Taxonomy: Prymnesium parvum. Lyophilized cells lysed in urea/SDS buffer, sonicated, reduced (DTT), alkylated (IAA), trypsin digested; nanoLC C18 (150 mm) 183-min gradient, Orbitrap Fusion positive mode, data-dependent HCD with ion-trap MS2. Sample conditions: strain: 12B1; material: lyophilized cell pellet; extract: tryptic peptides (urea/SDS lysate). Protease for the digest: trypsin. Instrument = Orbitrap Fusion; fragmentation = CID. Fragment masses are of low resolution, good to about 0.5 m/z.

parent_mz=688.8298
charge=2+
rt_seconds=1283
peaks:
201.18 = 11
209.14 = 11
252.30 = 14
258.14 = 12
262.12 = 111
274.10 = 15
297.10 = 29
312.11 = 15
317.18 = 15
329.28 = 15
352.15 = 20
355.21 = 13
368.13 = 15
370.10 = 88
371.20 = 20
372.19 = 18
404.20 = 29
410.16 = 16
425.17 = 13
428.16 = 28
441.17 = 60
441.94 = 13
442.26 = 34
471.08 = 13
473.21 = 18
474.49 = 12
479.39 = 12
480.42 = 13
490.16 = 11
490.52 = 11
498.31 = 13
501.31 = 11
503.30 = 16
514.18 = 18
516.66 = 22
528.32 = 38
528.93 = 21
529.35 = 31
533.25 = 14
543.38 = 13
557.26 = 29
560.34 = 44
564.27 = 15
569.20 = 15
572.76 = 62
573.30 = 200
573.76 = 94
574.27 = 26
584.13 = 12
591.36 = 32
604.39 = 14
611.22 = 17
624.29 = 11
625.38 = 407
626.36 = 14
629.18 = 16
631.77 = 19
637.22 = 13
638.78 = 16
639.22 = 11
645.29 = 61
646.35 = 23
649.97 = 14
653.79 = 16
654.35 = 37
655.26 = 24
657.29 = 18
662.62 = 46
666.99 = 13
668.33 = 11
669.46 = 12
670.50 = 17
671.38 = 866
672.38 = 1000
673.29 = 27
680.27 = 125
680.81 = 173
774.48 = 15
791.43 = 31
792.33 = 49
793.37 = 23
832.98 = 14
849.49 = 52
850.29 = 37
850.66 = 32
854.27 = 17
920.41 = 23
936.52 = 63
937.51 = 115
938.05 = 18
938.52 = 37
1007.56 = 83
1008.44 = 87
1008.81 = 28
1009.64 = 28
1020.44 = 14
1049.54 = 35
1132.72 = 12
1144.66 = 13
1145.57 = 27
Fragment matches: y(4) at 404.20; y(8) at 792.33; y(9) at 849.49; y(10) at 936.52; y(11) at 1007.56; b(3) at 370.10; b(4) at 441.17; b(5) at 528.32; a(6) at 557.26; precursor-NH3++ at 680.81; b(3) 13C at 371.20; y(8) 13C at 793.37
Candidate peptides: {"TMHASGTSSISAAR": 0.90}
Modifications: none; Elemental formula: C54H93N19O21S; Precursor error: -4.6 ppm; Cleavages seen: 5 of 13; Protein match: formate C-acetyltransferase (AB1Y20_021659, A0AB34JJA9); Protein positions: 749-762; Precursor neutral mass: 1375.645 Da